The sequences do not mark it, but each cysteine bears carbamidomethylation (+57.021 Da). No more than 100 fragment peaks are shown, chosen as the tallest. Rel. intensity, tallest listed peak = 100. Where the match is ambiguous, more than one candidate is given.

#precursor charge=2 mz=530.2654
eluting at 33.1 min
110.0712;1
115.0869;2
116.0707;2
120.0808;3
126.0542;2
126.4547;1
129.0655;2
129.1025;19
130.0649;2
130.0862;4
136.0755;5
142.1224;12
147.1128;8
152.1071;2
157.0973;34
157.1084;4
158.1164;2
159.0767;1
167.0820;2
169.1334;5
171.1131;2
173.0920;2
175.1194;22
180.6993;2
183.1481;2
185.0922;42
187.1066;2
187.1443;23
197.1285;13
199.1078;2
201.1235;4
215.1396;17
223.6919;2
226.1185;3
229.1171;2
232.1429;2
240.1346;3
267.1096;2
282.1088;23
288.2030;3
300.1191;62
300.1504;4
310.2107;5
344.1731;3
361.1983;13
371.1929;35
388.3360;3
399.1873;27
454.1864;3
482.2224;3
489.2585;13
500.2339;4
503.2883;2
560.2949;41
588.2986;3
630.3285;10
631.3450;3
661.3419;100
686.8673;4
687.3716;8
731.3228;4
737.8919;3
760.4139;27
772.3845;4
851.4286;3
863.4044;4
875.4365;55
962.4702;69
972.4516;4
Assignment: PSDVTAQWR
Confidence: 99%
Theoretical neutral mass: 1058.5145 Da; Matched intensity: 73%; Cleavages seen: 8 of 8; Source protein: Ribitol-5-phosphate xylosyltransferase 1 (RXYLT1, Q9Y2B1); Residues: 123-131; Taxon: Homo sapiens; Measured neutral mass: 1058.516 Da
Assigned peaks: 157.10 (a2), 157.11 (y1-H2O), 167.08 (b2-H2O), 173.09 (internal-TA), 175.12 (y1), 185.09 (b2), 201.12 (internal-VT), 282.11 (b3-H2O), 300.12 (b3), 344.17 (y2-NH3), 361.20 (y2), 371.19 (a4), 399.19 (b4), 482.22 (b5-H2O), 489.26 (y3), 500.23 (b5), 560.29 (y4), 661.34 (y5), 760.41 (y6), 875.44 (y7), 962.47 (y8)

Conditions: Organism(s): Homo sapiens. Fragmentation method: HCD.